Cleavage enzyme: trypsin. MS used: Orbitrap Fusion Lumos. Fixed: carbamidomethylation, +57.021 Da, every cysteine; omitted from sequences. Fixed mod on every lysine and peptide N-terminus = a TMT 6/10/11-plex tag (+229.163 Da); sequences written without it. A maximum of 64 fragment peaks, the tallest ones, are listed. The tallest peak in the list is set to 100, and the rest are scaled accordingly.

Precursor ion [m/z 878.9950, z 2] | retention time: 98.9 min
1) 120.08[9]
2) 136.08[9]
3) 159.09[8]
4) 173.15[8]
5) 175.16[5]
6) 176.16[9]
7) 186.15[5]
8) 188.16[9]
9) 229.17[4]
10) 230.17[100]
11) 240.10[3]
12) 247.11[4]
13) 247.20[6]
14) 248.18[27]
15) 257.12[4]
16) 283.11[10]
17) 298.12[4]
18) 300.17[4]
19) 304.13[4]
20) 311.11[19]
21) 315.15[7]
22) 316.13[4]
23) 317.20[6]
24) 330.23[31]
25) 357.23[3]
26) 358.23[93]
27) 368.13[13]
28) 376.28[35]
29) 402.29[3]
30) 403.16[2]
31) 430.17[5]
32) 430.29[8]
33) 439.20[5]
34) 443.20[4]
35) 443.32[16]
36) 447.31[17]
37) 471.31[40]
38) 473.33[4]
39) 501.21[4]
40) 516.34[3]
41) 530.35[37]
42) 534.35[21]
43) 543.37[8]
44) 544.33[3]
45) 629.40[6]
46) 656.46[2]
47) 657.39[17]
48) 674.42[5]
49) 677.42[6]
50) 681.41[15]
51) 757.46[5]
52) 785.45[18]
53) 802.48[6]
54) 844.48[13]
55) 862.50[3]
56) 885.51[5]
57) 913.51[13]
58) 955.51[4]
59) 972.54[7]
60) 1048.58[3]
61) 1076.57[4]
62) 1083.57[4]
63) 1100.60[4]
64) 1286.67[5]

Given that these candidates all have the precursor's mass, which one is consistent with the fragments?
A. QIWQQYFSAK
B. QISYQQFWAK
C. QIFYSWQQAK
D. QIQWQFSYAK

The peptide is QIWQQYFSAK (A).

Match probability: 99%
Peak labels:
Imm-F: 120.08
Imm-Y: 136.08
Imm-W: 159.09
whole tag: 230.17
int. QQ: 257.12
int. IW: 300.17
int. WQ: 315.15
a1: 330.23
b1: 358.23
y1: 376.28
y2-NH3: 430.29
int. QYF: 439.20
int. WQQ: 443.20
a2: 443.32
y2: 447.31
b2: 471.31
y3-H2O: 516.34
y3: 534.35
a3: 629.40
b3: 657.39
y4: 681.41
a4: 757.46
b4: 785.45
y5: 844.48
a5: 885.51
b5: 913.51
y6-NH3: 955.51
y6: 972.54
a6: 1048.58
b6: 1076.57
y7-NH3: 1083.57
y7: 1100.60
y8: 1286.67